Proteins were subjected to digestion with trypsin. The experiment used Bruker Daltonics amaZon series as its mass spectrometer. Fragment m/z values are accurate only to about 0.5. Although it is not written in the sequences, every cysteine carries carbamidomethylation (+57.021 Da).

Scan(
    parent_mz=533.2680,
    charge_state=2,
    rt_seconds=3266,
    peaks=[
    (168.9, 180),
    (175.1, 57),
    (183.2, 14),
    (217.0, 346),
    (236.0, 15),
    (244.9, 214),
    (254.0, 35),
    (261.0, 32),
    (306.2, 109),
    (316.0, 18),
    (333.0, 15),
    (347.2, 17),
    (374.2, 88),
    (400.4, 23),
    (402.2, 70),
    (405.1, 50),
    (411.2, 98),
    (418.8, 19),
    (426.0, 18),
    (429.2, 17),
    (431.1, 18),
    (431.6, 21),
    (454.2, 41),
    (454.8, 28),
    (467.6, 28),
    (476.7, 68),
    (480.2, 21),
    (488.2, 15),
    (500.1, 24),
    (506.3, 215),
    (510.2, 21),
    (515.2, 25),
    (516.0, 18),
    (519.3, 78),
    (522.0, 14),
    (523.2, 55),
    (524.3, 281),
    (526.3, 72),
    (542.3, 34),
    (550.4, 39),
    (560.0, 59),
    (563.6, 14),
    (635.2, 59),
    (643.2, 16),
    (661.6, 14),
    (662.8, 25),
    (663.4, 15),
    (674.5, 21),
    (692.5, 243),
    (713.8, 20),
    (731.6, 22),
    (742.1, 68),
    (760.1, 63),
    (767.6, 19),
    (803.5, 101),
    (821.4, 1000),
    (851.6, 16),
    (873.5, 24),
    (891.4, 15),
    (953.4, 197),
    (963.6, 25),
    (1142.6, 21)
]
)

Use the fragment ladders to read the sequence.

Precursor: m/z 533.2680; charge: 2+; neutral mass: 1064.521 Da.

The y ions, taken from the C-terminus, build up from water plus a proton (19.018):
y1 175.1: +156.1 = R
y2 306.2: +131.1 = M
y3 405.1: +98.9 = V
y4 506.3: +101.2 = T
y5 635.2: +128.9 = E
y6 692.5: +57.3 = G
y7 821.4: +128.9 = E
Intact peptide (MH+) less the final y ion: 244.1 = a gap consistent with D + E, or F + P, or L/I + M, or M(+15.99) + P

The b-ion series, read from the N-terminus, with a start of 1.007 (one proton):
b2 244.9: +243.9 = a gap consistent with D + E, or F + P, or L/I + M, or M(+15.99) + P
b3 374.2: +129.3 = E
b4 431.1: +56.9 = G
b 760.1: +329.0 = a gap, not read here
MH+ minus water minus the last b ion: 287.4 = a gap consistent with M + R, or T + W

Combined: (243.9 Da)EGETVMR. These steps give only the mass of each gap.

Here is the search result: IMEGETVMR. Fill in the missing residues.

IM accounts for the 243.9 gap (calc. 244.125).
Whole peptide: calculated 1064.499 Da, measured 1064.521.

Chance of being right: 0.99
Assigned peaks: 175.1 = y1, 217.0 = a2, 244.9 = b2, 306.2 = y2, 374.2 = b3, 405.1 = y3, 411.2 = y7++, 431.1 = b4, 476.7 = y8++, 506.3 = y4, 524.3 = precursor-H2O++, 542.3 = b5-H2O, 635.2 = y5, 692.5 = y6, 760.1 = b7, 821.4 = y7, 873.5 = b8-H2O